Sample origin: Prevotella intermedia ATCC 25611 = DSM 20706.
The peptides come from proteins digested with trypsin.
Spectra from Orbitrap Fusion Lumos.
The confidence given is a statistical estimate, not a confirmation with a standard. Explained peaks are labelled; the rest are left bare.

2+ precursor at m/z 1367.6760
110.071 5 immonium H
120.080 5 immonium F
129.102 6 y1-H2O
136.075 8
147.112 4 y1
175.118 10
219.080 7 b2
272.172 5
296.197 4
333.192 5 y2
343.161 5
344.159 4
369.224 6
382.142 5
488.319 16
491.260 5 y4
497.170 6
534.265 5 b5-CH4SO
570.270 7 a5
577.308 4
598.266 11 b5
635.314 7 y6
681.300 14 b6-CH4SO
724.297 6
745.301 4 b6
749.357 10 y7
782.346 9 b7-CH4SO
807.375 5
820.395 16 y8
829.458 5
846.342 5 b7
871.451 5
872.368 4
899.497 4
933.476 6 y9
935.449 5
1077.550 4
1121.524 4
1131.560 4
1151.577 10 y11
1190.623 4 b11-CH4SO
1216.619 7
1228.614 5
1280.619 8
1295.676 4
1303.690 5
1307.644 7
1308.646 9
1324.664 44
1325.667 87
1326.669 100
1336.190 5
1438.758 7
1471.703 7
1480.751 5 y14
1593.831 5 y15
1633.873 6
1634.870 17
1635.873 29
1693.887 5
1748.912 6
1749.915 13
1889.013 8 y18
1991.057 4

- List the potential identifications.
    M[Oxidation]ALEHM[Oxidation]TPVVLLTDAFIANGSSAWK | very high
Probably mixed in: M[Oxidation]AYDAGVFINPVIPPAC[Carbamidomethyl]APQDTLVR, charge 2, m/z 1366.18; its peaks: 175.12 is y1, 382.14 is b3, 488.32 is y4, 497.17 is b4, 724.30 is b7, 899.50 is y8, 1324.66 is y12, 1633.87 is y15